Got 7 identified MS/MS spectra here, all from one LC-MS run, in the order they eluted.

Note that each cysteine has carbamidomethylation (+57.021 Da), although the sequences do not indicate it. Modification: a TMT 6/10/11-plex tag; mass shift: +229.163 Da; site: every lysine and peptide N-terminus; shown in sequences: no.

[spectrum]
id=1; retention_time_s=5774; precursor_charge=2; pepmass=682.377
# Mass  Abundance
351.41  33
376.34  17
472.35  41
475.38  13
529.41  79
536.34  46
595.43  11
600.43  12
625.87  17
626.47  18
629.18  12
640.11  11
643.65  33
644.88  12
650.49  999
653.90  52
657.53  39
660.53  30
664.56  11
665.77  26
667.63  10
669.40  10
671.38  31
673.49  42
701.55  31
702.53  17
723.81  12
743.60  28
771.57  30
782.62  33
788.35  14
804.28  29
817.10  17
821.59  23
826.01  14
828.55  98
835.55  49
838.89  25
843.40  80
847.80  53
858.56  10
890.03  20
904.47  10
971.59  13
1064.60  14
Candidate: ALDLADM(ox)ITR
Confidence: 90%
Marked peaks: 536.34 [y4], 835.55 [y7], 529.41 [b3], 828.55 [b6], 673.49 [p-H2O^2]

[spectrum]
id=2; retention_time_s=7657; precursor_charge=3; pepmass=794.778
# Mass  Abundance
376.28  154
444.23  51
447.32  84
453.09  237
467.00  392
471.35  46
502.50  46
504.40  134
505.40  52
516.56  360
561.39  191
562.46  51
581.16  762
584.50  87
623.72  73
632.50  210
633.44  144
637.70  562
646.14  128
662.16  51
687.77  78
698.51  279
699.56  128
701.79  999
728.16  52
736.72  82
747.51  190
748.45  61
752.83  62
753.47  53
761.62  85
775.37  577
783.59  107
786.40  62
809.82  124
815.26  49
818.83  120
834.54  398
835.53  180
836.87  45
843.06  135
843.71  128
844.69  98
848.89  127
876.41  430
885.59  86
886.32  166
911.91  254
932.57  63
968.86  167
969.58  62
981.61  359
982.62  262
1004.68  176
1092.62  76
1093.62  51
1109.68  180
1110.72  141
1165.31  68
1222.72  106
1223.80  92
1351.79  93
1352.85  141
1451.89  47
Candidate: QLINPHVELQFSDANAK
Confidence: 99%
Marked peaks: 376.28 [y1], 447.32 [y2], 561.39 [y3], 632.50 [y4], 747.51 [y5], 834.54 [y6], 981.61 [y7], 1109.68 [y8], 1222.72 [y9], 1351.79 [y10], 843.06 [y13^2], 471.35 [b2], 584.50 [b3], 698.51 [b4], 932.57 [b6], 467.00 [b6^2], 516.56 [b7^2], 581.16 [b8^2], 637.70 [b9^2], 701.79 [b10^2], 775.37 [b11^2], 818.83 [b12^2], 876.41 [b13^2], 911.91 [b14^2], 968.86 [b15^2], 1092.62 [y8-NH3], 562.46 [y3 iso1], 699.56 [b4 iso1], 748.45 [y5 iso1], 835.53 [y6 iso1], 982.62 [y7 iso1], 1093.62 [y8-NH3 iso1], 1110.72 [y8 iso1], 1223.80 [y9 iso1]

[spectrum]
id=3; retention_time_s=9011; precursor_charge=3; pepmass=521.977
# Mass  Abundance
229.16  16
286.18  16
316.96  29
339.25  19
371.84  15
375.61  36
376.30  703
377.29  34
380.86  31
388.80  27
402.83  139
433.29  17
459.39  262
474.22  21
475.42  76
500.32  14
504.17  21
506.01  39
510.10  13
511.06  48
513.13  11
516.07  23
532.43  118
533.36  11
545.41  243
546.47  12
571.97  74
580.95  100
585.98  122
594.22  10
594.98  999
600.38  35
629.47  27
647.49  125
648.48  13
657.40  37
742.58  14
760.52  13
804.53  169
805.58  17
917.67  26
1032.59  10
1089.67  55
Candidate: ELQGFLDGVK
Confidence: 99%
Marked peaks: 376.30 [y1], 475.42 [y2], 532.43 [y3], 647.49 [y4], 760.52 [y5], 380.86 [y5^2], 600.38 [b3], 657.40 [b4], 804.53 [b5], 402.83 [b5^2], 917.67 [b6], 459.39 [b6^2], 1032.59 [b7], 1089.67 [b8], 545.41 [b8^2], 594.98 [b9^2], 585.98 [b9-H2O^2], 516.07 [p-H2O^3], 377.29 [y1 iso1], 533.36 [y3 iso1], 648.48 [y4 iso1], 805.58 [b5 iso1]

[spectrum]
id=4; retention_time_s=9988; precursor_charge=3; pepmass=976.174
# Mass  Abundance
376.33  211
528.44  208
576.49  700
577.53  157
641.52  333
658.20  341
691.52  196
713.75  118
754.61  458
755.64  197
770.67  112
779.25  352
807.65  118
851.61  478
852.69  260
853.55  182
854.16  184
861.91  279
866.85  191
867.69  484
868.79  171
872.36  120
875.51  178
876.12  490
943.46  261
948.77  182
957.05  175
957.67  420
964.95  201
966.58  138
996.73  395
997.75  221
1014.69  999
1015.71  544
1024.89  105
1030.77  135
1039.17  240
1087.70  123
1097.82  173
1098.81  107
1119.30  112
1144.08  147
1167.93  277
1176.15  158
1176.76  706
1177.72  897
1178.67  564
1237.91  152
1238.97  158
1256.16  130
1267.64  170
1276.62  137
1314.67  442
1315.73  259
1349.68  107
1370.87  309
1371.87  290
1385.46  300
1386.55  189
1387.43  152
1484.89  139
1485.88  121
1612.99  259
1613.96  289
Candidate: AVQLLLETSADNQHYYCDSLK
Confidence: 99%
Marked peaks: 376.33 [y1], 576.49 [y3], 691.52 [y4], 851.61 [y5], 1014.69 [y6], 1177.72 [y7], 1314.67 [y8], 658.20 [y8^2], 779.25 [y10^2], 872.36 [y12^2], 1030.77 [y15^2], 528.44 [b3], 641.52 [b4], 754.61 [b5], 867.69 [b6], 996.73 [b7], 1097.82 [b8], 1370.87 [b11], 1484.89 [b12], 1612.99 [b13], 875.51 [b14^2], 1176.15 [b18^2], 957.05 [b15^2 or y14-H2O^2], 577.53 [y3 iso1], 755.64 [b5 iso1], 852.69 [y5 iso1], 868.79 [b6 iso1], 997.75 [b7 iso1], 1015.71 [y6 iso1], 1098.81 [b8 iso1], 1178.67 [y7 iso1], 1315.73 [y8 iso1], 1371.87 [b11 iso1], 1485.88 [b12 iso1], 1613.96 [b13 iso1]

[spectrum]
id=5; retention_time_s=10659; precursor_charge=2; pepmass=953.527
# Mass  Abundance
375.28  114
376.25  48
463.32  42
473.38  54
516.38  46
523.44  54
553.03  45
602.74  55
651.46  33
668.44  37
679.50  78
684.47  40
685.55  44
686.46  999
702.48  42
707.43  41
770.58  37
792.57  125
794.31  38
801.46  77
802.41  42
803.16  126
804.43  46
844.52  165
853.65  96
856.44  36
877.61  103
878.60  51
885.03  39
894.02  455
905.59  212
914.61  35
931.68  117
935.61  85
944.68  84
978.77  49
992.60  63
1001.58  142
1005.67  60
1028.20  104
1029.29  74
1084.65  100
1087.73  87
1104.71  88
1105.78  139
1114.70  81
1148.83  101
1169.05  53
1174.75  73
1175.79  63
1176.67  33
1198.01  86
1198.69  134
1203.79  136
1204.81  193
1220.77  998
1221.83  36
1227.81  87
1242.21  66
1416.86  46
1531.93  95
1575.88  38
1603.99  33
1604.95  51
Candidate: TANYLISIDPVDLSR
Confidence: 99%
Marked peaks: 375.28 [y3], 686.46 [y6], 801.46 [y7], 914.61 [y8], 1001.58 [y9], 1114.70 [y10], 1227.81 [y11], 1575.88 [y14], 516.38 [b3], 679.50 [b4], 792.57 [b5], 905.59 [b6], 992.60 [b7], 1105.78 [b8], 1220.77 [b9], 1416.86 [b11], 1531.93 [b12], 473.38 [y4-NH3], 668.44 [y6-H2O], 1087.73 [b8-H2O], 1203.79 [b9-NH3], 651.46 [a4], 877.61 [a6], 944.68 [p-H2O^2], 802.41 [y7 iso1], 1221.83 [b9 iso1]

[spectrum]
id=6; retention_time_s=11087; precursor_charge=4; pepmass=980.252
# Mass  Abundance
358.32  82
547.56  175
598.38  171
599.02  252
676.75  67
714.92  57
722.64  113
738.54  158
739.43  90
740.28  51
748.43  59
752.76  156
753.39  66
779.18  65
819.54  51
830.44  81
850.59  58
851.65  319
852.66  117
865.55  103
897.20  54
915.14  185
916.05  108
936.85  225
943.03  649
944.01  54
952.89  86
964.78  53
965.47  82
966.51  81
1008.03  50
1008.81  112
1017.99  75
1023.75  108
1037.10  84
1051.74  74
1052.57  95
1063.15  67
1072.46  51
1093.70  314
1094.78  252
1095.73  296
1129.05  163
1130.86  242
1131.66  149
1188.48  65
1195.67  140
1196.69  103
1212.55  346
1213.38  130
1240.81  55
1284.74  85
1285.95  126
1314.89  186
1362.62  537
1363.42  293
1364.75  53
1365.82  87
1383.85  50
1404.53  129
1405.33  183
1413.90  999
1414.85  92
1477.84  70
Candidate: QPPWLNQPTGFYASSSVQDFSRPPPQLVSTSNR
Confidence: 99%
Marked peaks: 1195.67 [y11], 598.38 [y11^2], 676.75 [y12^2], 915.14 [y16^2], 964.78 [y17^2], 1008.03 [y18^2], 1051.74 [y19^2], 1130.86 [y21^2], 1212.55 [y22^2], 1285.95 [y23^2], 1364.75 [y25^2], 358.32 [b1], 738.54 [b4], 851.65 [b5], 965.47 [b6], 1093.70 [b7], 1240.81 [b20^2], 1362.62 [b22^2], 1404.53 [y26-H2O^2], 739.43 [b4 iso1], 852.66 [b5 iso1], 1094.78 [b7 iso1], 1196.69 [y11 iso1]

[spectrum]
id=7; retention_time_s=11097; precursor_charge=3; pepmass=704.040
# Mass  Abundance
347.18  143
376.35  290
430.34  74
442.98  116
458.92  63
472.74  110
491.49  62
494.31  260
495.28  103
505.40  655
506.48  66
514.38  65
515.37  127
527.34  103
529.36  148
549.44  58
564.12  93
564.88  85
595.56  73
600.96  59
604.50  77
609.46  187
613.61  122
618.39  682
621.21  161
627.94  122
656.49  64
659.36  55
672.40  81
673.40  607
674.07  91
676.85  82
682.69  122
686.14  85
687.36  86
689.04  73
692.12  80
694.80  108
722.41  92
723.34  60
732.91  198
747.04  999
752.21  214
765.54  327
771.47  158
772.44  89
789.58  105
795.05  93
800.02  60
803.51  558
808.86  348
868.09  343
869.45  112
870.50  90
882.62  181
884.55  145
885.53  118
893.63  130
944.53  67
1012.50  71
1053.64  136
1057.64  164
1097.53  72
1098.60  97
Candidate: HM(ox)WPFICQFIEK
Confidence: 99%
Marked peaks: 376.35 [y1], 505.40 [y2], 618.39 [y3], 765.54 [y4], 893.63 [y5], 1053.64 [y6], 527.34 [y6^2], 514.38 [b2], 944.53 [b5], 472.74 [b5^2], 1057.64 [b6], 529.36 [b6^2], 609.46 [b7^2], 673.40 [b8^2], 747.04 [b9^2], 803.51 [b10^2], 868.09 [b11^2], 672.40 [a3], 506.48 [y2 iso1]

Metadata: The sample comes from Homo sapiens. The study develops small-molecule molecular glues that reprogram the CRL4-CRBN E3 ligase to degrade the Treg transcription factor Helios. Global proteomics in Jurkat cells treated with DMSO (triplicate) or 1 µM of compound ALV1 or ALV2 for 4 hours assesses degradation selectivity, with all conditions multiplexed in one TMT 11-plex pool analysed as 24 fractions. Sample conditions: run type: fraction series; strain: Jurkat; material: cells; health: T-cell acute lymphoblastic leukemia cell line; time: 4 hours; tmt channels: vehicle (DMSO) x3, ALV1 1 µM, ALV2 1 µM; fraction: 17. Proteolysis: trypsin. Setup: Orbitrap Fusion Lumos, CID. Low-resolution MS/MS; allow 0.5 m/z on fragment masses.